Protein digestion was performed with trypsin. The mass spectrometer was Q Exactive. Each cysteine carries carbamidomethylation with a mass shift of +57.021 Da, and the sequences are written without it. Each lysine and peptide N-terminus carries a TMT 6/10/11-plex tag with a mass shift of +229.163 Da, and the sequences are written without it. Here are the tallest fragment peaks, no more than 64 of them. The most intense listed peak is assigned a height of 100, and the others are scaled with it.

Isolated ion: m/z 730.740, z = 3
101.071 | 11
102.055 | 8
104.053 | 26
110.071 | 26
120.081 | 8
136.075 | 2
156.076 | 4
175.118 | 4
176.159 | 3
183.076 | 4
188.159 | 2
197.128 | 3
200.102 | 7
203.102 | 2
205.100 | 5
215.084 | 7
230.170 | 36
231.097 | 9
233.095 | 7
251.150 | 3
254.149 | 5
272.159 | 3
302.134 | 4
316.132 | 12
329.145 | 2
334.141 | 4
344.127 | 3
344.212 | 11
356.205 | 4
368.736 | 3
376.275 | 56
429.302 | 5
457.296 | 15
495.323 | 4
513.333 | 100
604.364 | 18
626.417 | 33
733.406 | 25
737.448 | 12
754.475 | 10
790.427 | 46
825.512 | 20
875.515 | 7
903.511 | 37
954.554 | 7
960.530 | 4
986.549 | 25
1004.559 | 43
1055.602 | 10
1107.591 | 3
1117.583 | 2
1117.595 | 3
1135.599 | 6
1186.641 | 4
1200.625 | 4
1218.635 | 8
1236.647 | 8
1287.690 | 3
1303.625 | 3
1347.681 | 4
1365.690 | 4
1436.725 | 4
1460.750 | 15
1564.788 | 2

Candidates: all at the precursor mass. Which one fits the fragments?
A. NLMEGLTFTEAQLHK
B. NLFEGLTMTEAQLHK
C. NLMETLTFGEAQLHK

Answer: B

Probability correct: 99%
Fragment assignments: 101.071 immonium Q, 102.055 immonium E, 104.053 immonium M, 110.071 immonium H, 120.081 immonium F, 200.102 int AQ, 203.102 int TE-CO, 205.100 int TM-CO, 215.084 int TM-H2O, 230.170 cleaved tag, 231.097 int TE, 233.095 int TM, 251.150 int LH, 254.149 int GLT-H2O, 272.159 int GLT, 302.134 int TEA, 329.145 int EAQ, 334.141 int FEG, 344.212 b1, 376.275 y1, 429.302 a2, 457.296 b2, 495.323 y2-H2O, 513.333 y2, 604.364 b3, 626.417 y3, 733.406 b4, 737.448 y4-NH3, 754.475 y4, 790.427 b5, 825.512 y5, 875.515 a6, 903.511 b6, 954.554 y6, 986.549 b7-H2O, 1004.559 b7, 1055.602 y7, 1117.595 b8-H2O, 1135.599 b8, 1186.641 y8, 1218.635 b9-H2O, 1236.647 b9, 1287.690 y9, 1347.681 b10-H2O, 1365.690 b10, 1436.725 b11, 1564.788 b12